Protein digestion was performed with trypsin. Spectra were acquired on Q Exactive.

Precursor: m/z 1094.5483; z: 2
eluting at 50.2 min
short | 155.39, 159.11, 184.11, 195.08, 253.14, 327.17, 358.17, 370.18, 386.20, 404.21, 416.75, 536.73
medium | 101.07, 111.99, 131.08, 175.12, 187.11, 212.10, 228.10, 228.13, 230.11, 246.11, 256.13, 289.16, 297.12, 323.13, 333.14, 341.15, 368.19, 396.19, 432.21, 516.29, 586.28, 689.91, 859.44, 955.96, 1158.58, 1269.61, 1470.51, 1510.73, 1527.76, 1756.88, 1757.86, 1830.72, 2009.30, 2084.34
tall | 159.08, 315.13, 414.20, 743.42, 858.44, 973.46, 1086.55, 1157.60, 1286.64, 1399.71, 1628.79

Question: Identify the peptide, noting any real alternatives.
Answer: SASSVQTQIEAIDDVQNINR (0.99)

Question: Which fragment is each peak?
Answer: 101.07 [immonium Q], 131.08 [a2], 159.08 [b2], 159.11 [internal SV-CO], 175.12 [y1], 187.11 [internal SV], 212.10 [internal QT-H2O], 228.10 [b3-H2O], 228.13 [internal VQ], 230.11 [internal QT], 246.11 [b3], 289.16 [y2], 315.13 [b4-H2O], 333.14 [b4], 358.17 [internal QTQ], 414.20 [b5-H2O], 432.21 [b5], 516.29 [y4], 743.42 [y6], 858.44 [y7], 973.46 [y8], 1086.55 [y9], 1157.60 [y10], 1269.61 [y11-NH3], 1286.64 [y11], 1399.71 [y12], 1510.73 [y13-NH3], 1527.76 [y13], 1756.88 [y15]

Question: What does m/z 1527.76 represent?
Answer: That peak, m/z 1527.76, is y13: the last 13 residues (QIEAIDDVQNINR), charge 1+.